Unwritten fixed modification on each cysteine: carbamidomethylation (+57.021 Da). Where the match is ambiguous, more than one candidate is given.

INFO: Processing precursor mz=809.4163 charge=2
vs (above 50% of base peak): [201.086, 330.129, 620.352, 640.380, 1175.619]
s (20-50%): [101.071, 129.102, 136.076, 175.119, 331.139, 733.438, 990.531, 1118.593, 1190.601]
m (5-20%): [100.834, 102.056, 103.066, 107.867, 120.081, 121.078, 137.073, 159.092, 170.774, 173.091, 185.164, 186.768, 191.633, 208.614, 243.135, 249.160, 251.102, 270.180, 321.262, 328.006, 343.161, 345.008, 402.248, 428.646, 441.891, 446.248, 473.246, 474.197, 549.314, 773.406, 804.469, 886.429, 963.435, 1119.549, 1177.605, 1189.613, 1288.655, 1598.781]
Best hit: AEELGQGEAIAFNLR, 99%
Elemental formula: C70H112N20O24 | Theoretical neutral mass: 1616.8158 Da | Matched intensity: 45% | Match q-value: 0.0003 | Observed mass: 1616.818 Da | Residues whose order the peaks leave open: A1-E2, G7-E8, N13-L14
Marked peaks: 201.086 = b2, 1175.619 = y11, 330.129 = b3, 620.352 = y5, 990.531 = y9, 101.071 = imm(Q), 1118.593 = y10, 175.119 = y1, 733.438 = y6, 120.081 = imm(F), 804.469 = y7, 549.314 = y4, 173.091 = a2, 243.135 = int(EL), 402.248 = y3, 102.056 = imm(E)

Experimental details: In terms of species, the sample is from Physcomitrium patens. Recorded for this sample: material: protonema; treatment: high light; time: 1 h; mixed genotypes: wild type background (plastid roGFP2 sensor line) and gr1 knockout. Cleaved with trypsin. Note that the data were acquired on Q Exactive with HCD fragmentation.